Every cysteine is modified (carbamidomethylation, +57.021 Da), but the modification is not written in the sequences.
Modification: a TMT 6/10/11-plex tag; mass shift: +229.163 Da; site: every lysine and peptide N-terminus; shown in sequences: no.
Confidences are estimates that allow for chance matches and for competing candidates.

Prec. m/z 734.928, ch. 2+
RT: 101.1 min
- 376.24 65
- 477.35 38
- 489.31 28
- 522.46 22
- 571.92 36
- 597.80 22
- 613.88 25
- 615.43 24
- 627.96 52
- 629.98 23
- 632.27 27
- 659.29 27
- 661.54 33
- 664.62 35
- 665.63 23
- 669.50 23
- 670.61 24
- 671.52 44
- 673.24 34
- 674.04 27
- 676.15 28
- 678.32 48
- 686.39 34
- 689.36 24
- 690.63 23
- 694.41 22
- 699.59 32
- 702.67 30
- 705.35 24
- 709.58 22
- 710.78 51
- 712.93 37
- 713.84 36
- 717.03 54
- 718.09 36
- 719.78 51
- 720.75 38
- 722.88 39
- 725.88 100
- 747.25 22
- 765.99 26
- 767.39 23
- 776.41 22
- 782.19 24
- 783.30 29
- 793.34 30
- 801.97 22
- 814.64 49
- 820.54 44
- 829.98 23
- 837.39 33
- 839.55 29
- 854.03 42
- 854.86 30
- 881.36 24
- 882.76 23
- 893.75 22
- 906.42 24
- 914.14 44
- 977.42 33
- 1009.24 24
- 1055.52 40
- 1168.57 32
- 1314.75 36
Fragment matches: 659.29 y6-NH3 | 725.88 precursor-H2O++ | 793.34 b5 | 839.55 y7 | 906.42 b6 | 977.42 b7 | 1055.52 y9 | 1168.57 y10
Peptide matches:
#1 ALSEYLAVFAR 98%
Calculated monoisotopic mass: 1467.8289 Da
Share of listed intensity explained: 15%
Backbone bonds with an ion: 6 of 10
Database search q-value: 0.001
Protein match: Endoplasmic reticulum protein SC65 (P3H4, Q92791)
Residues: 230-240
Taxon: Homo sapiens
Measured neutral mass: 1467.841 Da
Residues whose order the peaks leave open: S3-E4, V8-R11

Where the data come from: The specimen is from Homo sapiens. Sample details: material: formalin-fixed paraffin-embedded tumour tissue; clinical group: soft tissue sarcoma; mixed: 10 sarcoma patient samples plus pooled reference; fraction: high-pH fraction 05. enzyme=trypsin. How were the spectra acquired? On Orbitrap Fusion Lumos, using CID. Expect fragment mass errors of up to 0.5 m/z.